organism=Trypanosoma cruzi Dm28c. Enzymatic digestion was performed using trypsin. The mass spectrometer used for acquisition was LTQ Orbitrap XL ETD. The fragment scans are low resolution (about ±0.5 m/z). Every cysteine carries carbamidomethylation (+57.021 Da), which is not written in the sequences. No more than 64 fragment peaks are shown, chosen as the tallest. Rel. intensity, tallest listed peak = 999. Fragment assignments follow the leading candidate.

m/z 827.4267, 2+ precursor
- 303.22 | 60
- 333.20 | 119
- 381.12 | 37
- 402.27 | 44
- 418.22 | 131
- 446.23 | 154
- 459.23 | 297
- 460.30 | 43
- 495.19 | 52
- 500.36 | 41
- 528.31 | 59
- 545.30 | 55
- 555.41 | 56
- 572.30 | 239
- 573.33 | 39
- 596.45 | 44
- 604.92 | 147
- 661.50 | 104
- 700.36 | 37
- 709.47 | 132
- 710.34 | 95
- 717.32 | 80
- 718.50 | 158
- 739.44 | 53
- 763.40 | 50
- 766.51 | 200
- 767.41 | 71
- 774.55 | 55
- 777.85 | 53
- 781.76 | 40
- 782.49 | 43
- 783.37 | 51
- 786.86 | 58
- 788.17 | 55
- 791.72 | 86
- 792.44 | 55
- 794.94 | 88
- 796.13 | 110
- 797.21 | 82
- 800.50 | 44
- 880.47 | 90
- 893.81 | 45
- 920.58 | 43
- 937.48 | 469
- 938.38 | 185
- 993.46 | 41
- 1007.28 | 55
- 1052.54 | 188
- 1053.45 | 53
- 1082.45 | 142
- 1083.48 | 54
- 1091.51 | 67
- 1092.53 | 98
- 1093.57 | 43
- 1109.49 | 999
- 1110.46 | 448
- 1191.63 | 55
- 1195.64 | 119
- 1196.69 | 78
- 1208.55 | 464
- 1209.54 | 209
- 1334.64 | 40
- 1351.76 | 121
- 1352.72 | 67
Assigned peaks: 303.22 is y3; 402.27 is y4; 459.23 is y5; 572.30 is y6; 709.47 is y7; 766.51 is y8; 880.47 is y9; 937.48 is y10; 1052.54 is y11; 1109.49 is y12; 1208.55 is y13; 604.92 is y13^2; 661.50 is y14^2; 718.50 is y15^2; 333.20 is b3; 446.23 is b4; 545.30 is b5; 717.32 is b7; 1082.45 is b11; 1195.64 is b12; 1351.76 is b14; 1091.51 is y12-H2O; 1092.53 is y12-NH3; 1191.63 is y13-NH3; 528.31 is b5-NH3; 700.36 is b7-NH3; 1334.64 is b14-NH3; 418.22 is a4; 460.30 is y5 isotope; 573.33 is y6 isotope; 767.41 is y8 isotope; 938.38 is y10 isotope; 1053.45 is y11 isotope; 1083.48 is b11 isotope; 1093.57 is y12-NH3 isotope; 1110.46 is y12 isotope; 1196.69 is b12 isotope; 1209.54 is y13 isotope; 1352.72 is b14 isotope
Top hit: AFNIVGDGNGHIGVGAR
Match confidence: 99%
Modified residues: none | Elemental formula: C71H112N24O22 | Monoisotopic mass: 1652.8383 Da | Precursor mass error: +0.3 ppm | Share of listed intensity explained: 81% | Bonds covered: 13 of 16 | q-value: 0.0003